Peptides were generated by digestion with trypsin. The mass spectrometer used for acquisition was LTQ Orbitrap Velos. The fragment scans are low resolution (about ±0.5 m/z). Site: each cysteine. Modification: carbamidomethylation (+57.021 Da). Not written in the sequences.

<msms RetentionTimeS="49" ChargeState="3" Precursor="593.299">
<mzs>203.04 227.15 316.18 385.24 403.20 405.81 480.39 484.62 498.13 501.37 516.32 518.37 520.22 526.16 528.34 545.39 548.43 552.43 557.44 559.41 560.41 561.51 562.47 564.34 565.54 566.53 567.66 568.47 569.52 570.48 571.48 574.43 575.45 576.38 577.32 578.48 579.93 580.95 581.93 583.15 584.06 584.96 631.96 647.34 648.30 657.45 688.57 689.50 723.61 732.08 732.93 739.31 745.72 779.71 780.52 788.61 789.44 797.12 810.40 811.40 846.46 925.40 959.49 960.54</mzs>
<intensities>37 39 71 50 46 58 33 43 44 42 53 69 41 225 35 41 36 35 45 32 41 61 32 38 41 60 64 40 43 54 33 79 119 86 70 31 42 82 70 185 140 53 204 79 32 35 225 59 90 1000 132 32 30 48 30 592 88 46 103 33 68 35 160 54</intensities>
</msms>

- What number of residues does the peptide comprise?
  Residues: 16.

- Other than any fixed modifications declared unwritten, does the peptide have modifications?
  The answer is no.

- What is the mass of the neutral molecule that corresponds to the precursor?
  Applying (m/z − 1.00728) × 3 yields 1776.875 Da.

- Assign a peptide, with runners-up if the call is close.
  SDISLKPLNYENAGEK
Confidence: very high, 99%

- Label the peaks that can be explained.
  b2: 203.04
b4-H2O: 385.24
b4: 403.20
b5: 516.32
y5: 518.37
y14³⁺: 526.16
b10²⁺: 566.53
y11²⁺: 631.96
y6: 647.34
y6+i: 648.30
y12²⁺: 688.57
y13²⁺: 732.08
y14²⁺: 788.61
y7: 810.40
y7+i: 811.40

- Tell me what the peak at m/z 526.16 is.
  That's y14³⁺ at m/z 526.16, in other words the last 14 residues (ISLKPLNYENAGEK), charge 3+.

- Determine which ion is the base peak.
  m/z 732.08 corresponds to y13²⁺, i.e. the last 13 residues (SLKPLNYENAGEK), charge 2+.

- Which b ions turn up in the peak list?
  b2, b4, b5 and b10.